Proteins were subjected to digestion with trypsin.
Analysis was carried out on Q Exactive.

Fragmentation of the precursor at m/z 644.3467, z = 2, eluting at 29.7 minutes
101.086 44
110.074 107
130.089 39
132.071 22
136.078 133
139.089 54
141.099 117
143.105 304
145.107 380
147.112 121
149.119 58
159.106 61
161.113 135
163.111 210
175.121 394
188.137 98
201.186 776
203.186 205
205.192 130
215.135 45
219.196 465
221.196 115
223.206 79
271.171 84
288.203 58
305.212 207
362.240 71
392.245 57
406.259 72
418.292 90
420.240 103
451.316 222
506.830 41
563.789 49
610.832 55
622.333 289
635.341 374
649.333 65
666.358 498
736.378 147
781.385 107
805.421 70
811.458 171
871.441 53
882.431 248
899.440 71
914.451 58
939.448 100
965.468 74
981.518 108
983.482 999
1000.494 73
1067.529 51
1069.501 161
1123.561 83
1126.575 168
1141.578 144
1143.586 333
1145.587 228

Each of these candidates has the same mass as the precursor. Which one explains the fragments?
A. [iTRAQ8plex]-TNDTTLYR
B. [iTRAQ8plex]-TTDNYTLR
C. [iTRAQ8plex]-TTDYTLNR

It's B: [iTRAQ8plex]-TTDNYTLR.

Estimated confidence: confident
Ion assignments: 666.358 -> y5 | 175.121 -> y1 | 635.341 -> parent-H2O++ | 622.333 -> b3 | 882.431 -> y7 | 305.212 -> cleaved tag | 736.378 -> b4 | 136.078 -> Imm-Y | 781.385 -> y6 | 1000.494 -> b6 | 406.259 -> b1 | 899.440 -> b5 | 649.333 -> y5-NH3 | 288.203 -> y2 | 871.441 -> a5